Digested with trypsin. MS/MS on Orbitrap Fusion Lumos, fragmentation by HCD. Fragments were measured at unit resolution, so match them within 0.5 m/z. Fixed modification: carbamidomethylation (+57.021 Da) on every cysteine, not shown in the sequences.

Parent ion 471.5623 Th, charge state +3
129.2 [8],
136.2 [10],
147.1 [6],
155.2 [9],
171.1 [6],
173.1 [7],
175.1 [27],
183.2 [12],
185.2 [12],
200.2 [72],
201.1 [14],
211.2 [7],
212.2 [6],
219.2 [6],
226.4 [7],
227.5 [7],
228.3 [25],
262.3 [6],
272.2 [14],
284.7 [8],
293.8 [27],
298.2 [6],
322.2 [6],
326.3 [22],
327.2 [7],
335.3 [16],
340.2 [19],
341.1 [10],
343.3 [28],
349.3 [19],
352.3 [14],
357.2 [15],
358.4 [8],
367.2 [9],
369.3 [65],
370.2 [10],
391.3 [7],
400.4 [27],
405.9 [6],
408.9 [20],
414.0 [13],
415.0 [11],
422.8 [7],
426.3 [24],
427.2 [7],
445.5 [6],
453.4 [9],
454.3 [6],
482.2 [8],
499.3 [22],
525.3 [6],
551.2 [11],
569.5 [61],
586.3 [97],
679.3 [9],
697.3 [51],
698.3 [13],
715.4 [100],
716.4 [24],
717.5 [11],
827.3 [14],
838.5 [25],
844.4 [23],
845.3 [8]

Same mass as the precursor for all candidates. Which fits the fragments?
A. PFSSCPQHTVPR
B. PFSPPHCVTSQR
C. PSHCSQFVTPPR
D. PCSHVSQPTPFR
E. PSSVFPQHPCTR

Option C.

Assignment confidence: 99%
Peaks accounted for:
- y1, 175.1
- b2 or y3(2+), 185.2
- y2, 272.2
- b3, 322.2
- b6-H2O(2+), 340.2
- b6(2+), 349.3
- y3-NH3, 352.3
- y3, 369.3
- y3+i, 370.2
- b4, 482.2
- b5-H2O, 551.2
- y5, 569.5
- b6-H2O, 679.3
- b6, 697.3
- b6+i, 698.3
- b7, 844.4
- b7+i, 845.3